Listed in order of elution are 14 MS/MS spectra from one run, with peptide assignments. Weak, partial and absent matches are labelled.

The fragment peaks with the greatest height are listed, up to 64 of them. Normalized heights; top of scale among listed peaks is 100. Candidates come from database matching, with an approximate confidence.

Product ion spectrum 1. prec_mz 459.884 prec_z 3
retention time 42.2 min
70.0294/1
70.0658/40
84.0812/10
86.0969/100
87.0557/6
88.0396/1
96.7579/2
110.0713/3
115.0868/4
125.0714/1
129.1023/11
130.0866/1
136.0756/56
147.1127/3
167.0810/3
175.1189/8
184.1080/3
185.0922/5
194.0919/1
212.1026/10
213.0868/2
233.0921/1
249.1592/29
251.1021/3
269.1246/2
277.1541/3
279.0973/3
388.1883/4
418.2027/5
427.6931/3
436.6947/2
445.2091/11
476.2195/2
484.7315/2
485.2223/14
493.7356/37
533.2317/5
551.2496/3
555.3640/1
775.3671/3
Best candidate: LYDPNGGKDNER
Assignment confidence: near certain, 99%
Bonds covered: 7 of 11
Assigned peaks:
- 70.07: immonium P
- 84.08: immonium K-NH3
- 86.10: immonium L/I
- 87.06: immonium N
- 88.04: immonium D
- 136.08: immonium Y
- 175.12: y1
- 184.11: internal PN-CO
- 185.09: internal DP-CO
- 212.10: internal PN
- 213.09: internal DP
- 249.16: a2
- 251.10: internal YD-CO
- 269.12: internal PNG
- 277.15: b2
- 279.10: internal YD
- 388.19: y7++
- 418.20: y3
- 436.69: y8-NH3++
- 445.21: y8++
- 484.73: y9-H2O++
- 485.22: y9-NH3++
- 493.74: y9++
- 533.23: y4
- 551.25: y10++
- 775.37: y7

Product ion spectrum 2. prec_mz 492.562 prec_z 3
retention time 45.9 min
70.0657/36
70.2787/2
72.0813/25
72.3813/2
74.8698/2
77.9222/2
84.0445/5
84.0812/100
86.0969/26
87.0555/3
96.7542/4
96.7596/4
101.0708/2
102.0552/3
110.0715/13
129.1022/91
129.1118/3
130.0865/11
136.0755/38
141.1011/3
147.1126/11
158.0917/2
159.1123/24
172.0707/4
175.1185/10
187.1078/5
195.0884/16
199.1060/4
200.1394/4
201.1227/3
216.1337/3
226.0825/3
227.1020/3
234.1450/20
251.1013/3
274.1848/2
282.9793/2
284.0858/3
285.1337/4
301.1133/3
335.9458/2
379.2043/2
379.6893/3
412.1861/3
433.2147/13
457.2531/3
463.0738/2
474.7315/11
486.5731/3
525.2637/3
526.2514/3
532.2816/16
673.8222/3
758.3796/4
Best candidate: SVENSSNPEVGNSR
Assignment confidence: very likely, 90%
Bonds covered: 5 of 13
Assigned peaks:
- 70.07: immonium P
- 72.08: immonium V
- 84.04: immonium E-H2O
- 87.06: immonium N
- 102.06: immonium E
- 129.11: immonium R
- 158.09: y1-NH3
- 159.11: a2
- 175.12: y1
- 187.11: b2
- 379.69: y7++
- 412.19: b4-H2O
- 433.21: y4
- 532.28: y5
- 758.38: y7

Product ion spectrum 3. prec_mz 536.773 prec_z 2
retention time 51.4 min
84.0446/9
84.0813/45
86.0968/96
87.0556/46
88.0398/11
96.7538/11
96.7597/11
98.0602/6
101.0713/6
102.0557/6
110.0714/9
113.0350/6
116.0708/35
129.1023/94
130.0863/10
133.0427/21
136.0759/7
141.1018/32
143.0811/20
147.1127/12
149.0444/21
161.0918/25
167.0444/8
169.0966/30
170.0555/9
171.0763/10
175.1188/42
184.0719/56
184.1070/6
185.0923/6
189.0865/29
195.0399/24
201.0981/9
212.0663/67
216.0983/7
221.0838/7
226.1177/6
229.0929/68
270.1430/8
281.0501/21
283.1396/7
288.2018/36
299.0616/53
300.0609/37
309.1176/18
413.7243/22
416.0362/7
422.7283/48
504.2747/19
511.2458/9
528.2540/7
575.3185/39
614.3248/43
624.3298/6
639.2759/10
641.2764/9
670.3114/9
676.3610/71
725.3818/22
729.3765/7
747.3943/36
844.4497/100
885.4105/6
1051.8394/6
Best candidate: NNPATASEIR
Assignment confidence: near certain, 99%
Bonds covered: 7 of 9
Assigned peaks:
- 84.04: immonium E-H2O
- 86.10: immonium L/I
- 87.06: a1
- 102.06: immonium E
- 141.10: internal PA-CO
- 169.10: internal PA
- 175.12: y1
- 201.10: a2
- 212.07: b2-NH3
- 229.09: b2
- 270.14: internal PAT
- 283.14: internal NPA
- 288.20: y2
- 309.12: b3-NH3
- 413.72: y8-H2O++
- 422.73: y8++
- 504.27: y4
- 528.25: parent-NH3++
- 575.32: y5
- 639.28: b7-NH3
- 676.36: y6
- 747.39: y7
- 844.45: y8

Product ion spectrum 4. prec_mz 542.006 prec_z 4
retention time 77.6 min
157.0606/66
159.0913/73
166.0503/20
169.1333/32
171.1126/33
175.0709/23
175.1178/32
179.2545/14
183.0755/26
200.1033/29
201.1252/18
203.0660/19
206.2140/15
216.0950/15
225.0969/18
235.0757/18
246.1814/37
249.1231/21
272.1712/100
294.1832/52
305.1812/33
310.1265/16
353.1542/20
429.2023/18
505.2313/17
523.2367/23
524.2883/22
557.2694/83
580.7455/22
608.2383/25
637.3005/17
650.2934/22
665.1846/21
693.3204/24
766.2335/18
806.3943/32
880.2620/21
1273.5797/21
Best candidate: AQQSHSGPVLDSSWQHDGTK
Assignment confidence: very likely, 90%
Bonds covered: 6 of 19
Assigned peaks:
- 159.09: immonium W
- 183.08: b2-NH3
- 200.10: b2
- 305.18: y3
- 353.15: internal QSH
- 523.24: y9++
- 557.27: y5
- 580.75: y10++
- 637.30: y11++
- 1273.58: y11

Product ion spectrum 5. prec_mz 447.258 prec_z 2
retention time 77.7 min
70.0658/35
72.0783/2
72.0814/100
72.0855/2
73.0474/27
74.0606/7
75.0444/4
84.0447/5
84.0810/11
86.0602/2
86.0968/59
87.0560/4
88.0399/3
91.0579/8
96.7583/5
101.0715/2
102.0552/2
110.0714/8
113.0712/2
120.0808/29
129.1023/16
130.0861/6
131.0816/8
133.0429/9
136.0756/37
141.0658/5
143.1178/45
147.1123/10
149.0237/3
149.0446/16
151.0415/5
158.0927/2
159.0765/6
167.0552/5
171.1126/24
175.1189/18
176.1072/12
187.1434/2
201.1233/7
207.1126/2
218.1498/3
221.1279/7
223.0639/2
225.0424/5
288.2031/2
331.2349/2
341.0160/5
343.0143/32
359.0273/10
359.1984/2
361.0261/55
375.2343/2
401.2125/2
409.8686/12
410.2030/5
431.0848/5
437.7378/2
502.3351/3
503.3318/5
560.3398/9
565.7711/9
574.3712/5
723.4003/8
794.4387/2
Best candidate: VAYGTALAK
Assignment confidence: near certain, 99%
Bonds covered: 6 of 8
Assigned peaks:
- 72.08: immonium V
- 74.06: immonium T
- 84.08: immonium K-NH3
- 86.10: immonium L/I
- 129.10: y1-H2O
- 130.09: y1-NH3
- 131.08: internal GT-CO
- 136.08: immonium Y
- 141.07: internal GT-H2O
- 143.12: a2
- 147.11: y1
- 159.08: internal GT
- 171.11: b2
- 201.12: y2-NH3
- 218.15: y2
- 331.23: y3
- 560.34: y6
- 723.40: y7
- 794.44: y8

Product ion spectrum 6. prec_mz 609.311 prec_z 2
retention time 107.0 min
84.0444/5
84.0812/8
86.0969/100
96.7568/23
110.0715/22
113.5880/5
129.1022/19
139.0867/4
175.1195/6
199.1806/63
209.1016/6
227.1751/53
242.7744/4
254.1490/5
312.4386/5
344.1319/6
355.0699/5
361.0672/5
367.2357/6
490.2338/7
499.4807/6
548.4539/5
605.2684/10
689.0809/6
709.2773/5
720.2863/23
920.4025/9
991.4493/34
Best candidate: LLASIDDNSNR
Assignment confidence: near certain, 99%
Bonds covered: 6 of 10
Assigned peaks:
- 86.10: immonium L/I
- 175.12: y1
- 199.18: a2
- 227.18: b2
- 367.24: b4-H2O
- 490.23: y4
- 605.27: y5
- 720.29: y6
- 920.40: y8
- 991.45: y9

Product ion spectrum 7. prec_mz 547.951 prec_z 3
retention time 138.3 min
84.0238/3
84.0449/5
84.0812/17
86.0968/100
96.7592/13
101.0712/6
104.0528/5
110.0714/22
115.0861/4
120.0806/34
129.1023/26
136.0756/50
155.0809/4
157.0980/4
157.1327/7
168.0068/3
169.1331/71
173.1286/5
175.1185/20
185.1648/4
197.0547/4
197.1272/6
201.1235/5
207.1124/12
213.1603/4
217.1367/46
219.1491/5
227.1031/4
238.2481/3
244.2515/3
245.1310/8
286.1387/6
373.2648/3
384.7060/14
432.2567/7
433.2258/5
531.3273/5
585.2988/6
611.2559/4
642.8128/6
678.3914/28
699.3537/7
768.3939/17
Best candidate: LMLDGVGSTHTNQLR
Assignment confidence: very likely, 90%
Bonds covered: 5 of 14
Assigned peaks:
- 84.04: immonium Q-NH3
- 86.10: immonium L/I
- 101.07: immonium Q
- 104.05: immonium M
- 110.07: immonium H
- 175.12: y1
- 217.14: a2
- 245.13: b2
- 286.14: internal LDG
- 384.71: y6++
- 585.30: y11++
- 642.81: y12++
- 699.35: y13++

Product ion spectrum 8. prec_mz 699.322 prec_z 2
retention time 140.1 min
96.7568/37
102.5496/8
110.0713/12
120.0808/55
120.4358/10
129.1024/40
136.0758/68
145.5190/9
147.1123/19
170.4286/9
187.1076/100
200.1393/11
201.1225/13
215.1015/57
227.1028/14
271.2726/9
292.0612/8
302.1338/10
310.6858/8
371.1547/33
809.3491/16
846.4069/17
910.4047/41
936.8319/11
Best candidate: DVSSVTSWM(ox)QNK
Assignment confidence: very likely, 90%
Bonds covered: 4 of 11
Assigned peaks:
- 129.10: y1-H2O
- 147.11: y1
- 187.11: a2
- 201.12: internal VT
- 215.10: b2
- 302.13: b3
- 371.15: b4-H2O
- 846.41: y7-CH4SO
- 910.40: y7

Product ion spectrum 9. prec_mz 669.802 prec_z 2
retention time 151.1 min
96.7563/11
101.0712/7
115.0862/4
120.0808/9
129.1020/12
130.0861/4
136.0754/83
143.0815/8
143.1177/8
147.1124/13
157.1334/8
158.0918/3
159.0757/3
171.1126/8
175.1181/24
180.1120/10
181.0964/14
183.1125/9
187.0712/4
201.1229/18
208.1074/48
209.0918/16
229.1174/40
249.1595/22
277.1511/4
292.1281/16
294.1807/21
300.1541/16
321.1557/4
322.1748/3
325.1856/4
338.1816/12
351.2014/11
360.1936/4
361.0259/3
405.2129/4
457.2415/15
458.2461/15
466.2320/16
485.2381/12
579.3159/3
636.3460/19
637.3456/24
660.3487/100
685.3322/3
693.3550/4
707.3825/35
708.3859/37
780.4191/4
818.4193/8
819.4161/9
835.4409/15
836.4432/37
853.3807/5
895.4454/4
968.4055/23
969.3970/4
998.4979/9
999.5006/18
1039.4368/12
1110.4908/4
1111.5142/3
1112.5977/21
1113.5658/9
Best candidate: LDAADC(cam)NIDGFK
Assignment confidence: near certain, 99%
Bonds covered: 10 of 11
Assigned peaks:
- 120.08: immonium F
- 129.10: y1-H2O
- 130.09: y1-NH3
- 147.11: y1
- 201.12: a2
- 229.12: b2
- 277.15: y2-NH3
- 294.18: y2
- 300.15: b3
- 338.18: y6-H2O++
- 351.20: y3
- 466.23: y4
- 579.32: y5
- 693.36: y6
- 853.38: y7
- 968.41: y8
- 1039.44: y9
- 1110.49: y10
Likely also present: QPLYQAGLQYR [z=2] - y1 175.12, y5 636.35, y6 707.38, y7 835.44, y8 998.50

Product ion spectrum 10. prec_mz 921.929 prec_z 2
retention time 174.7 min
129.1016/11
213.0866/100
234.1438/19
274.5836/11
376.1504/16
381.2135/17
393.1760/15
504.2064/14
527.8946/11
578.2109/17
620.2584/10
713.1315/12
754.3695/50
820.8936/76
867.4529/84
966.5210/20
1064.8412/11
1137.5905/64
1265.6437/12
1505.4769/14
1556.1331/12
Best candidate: SDPDYQGNVISNATFSK
Assignment confidence: near certain, 99%
Bonds covered: 8 of 16
Assigned peaks:
- 129.10: y1-H2O
- 213.09: internal DP
- 234.14: y2
- 376.15: internal PDY
- 381.21: y3
- 504.21: internal PDYQ
- 578.21: b5
- 754.37: y7
- 820.89: y15++
- 867.45: y8
- 966.52: y9
- 1137.59: y11
- 1265.64: y12

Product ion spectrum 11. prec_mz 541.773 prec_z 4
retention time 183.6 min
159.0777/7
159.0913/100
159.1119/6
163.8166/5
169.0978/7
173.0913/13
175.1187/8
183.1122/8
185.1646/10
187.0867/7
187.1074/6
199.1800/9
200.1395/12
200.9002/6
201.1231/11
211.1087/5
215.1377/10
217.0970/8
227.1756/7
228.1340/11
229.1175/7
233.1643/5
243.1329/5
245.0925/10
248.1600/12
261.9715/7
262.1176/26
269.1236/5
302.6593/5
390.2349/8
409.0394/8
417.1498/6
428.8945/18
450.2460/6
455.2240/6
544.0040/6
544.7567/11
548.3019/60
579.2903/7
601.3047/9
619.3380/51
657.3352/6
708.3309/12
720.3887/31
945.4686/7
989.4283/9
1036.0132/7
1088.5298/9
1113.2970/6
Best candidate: VSDKIEC(cam)AANLGWTAGTAATK
Assignment confidence: very likely, 90%
Bonds covered: 8 of 20
Assigned peaks:
- 159.08: internal GT
- 159.09: immonium W
- 159.11: a2
- 169.10: b2-H2O
- 173.09: internal TA
- 187.11: b2
- 200.14: internal NL-CO
- 215.14: internal IE-CO
- 228.13: internal NL
- 243.13: internal IE
- 248.16: y2
- 390.23: y4
- 544.76: b10++
- 548.30: y6
- 601.30: b11++
- 619.34: y7
- 720.39: y8
- 945.47: y10-H2O

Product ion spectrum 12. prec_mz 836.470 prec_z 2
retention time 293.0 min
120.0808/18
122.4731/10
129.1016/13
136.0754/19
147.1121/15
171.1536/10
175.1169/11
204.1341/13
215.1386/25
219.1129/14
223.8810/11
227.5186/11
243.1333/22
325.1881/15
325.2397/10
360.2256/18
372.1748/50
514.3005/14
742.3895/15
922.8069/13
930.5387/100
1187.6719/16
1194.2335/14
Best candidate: IEELSGIPVQFVGVGK
Assignment confidence: very likely, 90%
Bonds covered: 7 of 15
Assigned peaks:
- 120.08: immonium F
- 129.10: y1-H2O
- 147.11: y1
- 204.13: y2
- 215.14: a2
- 243.13: b2
- 325.19: internal PVQ
- 360.23: y4
- 372.17: b3
- 742.39: b7
- 930.54: y9
- 1187.67: y12

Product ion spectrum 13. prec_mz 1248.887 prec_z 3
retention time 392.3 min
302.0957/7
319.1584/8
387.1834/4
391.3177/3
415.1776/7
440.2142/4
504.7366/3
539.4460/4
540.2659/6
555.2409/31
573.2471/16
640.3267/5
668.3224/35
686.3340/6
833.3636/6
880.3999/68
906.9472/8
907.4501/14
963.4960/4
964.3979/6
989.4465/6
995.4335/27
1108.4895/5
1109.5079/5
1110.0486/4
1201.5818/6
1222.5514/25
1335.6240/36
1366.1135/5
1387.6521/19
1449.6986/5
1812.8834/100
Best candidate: MKEESDIMEQM(ox)YGSYIDETILNLDPNETYEK
Assignment confidence: toss-up, 50%
Alternative assignments: MKEESDIM(ox)EQMYGSYIDETILNLDPNETYEK - long shot, 10%
Too few site-determining ions to place the modification firmly.
Assigned peaks (first sequence):
- 387.18: internal KEE
- 440.21: internal NLDP
- 540.27: y4
- 668.32: y11++
- 833.36: b7
- 880.40: y7
- 964.40: b8
- 995.43: y8
- 1108.49: y9
- 1222.55: y10
- 1335.62: y11

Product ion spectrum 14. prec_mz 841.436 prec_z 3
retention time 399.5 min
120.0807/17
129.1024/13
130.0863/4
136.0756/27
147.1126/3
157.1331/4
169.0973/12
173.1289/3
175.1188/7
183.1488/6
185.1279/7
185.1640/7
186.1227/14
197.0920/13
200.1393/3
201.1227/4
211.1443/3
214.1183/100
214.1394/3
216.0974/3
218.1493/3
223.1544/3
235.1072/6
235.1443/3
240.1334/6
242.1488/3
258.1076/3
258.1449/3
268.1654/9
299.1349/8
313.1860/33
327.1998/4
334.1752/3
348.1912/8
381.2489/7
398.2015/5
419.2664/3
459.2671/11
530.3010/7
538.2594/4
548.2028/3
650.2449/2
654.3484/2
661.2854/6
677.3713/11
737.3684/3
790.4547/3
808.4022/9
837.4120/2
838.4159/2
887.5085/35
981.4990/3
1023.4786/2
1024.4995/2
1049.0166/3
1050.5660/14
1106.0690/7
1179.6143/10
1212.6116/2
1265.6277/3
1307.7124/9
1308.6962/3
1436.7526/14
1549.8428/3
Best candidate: VNVISDVDMIEKEYPLFAAVNR
Assignment confidence: near certain, 99%
Bonds covered: 14 of 21
Assigned peaks:
- 120.08: immonium F
- 136.08: immonium Y
- 173.13: internal IS-CO
- 175.12: y1
- 183.15: internal PL-CO
- 186.12: a2
- 197.09: b2-NH3
- 201.12: internal IS
- 211.14: internal PL
- 214.12: b2
- 240.13: internal EK-H2O
- 242.15: internal AAV
- 258.14: internal EK
- 313.19: b3
- 327.20: internal NVI
- 459.27: y4
- 530.30: y5
- 677.37: y6
- 790.45: y7
- 887.51: y8
- 1049.02: y18++
- 1050.57: y9
- 1179.61: y10
- 1307.71: y11
- 1436.75: y12
- 1549.84: y13

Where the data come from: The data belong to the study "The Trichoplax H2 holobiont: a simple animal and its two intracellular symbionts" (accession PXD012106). Organism: Trichoplax sp. H2. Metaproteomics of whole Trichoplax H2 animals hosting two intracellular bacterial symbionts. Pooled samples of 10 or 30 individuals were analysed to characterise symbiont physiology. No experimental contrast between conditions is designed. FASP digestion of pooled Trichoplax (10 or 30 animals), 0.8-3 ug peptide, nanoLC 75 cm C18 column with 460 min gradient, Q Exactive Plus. Experimental condition: material: whole animals. Digested with trypsin. Precursor fragmentation: HCD.